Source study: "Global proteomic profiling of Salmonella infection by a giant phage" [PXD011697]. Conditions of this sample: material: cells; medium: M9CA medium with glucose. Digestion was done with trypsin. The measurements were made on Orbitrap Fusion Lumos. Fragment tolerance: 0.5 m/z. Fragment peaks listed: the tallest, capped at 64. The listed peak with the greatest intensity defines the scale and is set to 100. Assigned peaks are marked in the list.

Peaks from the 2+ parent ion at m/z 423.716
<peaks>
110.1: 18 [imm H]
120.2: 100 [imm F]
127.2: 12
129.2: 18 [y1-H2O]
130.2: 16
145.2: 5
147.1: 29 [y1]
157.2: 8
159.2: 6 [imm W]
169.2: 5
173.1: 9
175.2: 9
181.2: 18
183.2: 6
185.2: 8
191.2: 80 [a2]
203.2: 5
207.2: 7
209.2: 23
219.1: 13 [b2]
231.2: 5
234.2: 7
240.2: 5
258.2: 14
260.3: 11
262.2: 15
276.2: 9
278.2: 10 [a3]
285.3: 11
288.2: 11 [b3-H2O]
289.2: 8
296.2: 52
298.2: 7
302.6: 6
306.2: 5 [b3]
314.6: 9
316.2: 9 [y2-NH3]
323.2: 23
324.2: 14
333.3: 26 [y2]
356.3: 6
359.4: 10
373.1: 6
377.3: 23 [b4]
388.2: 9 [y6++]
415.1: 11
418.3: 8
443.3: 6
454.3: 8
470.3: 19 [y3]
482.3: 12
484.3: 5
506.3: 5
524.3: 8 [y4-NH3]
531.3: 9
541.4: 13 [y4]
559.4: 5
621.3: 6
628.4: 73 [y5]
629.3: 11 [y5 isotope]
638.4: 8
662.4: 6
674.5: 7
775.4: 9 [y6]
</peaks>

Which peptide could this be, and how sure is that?
AFSAHWK - secure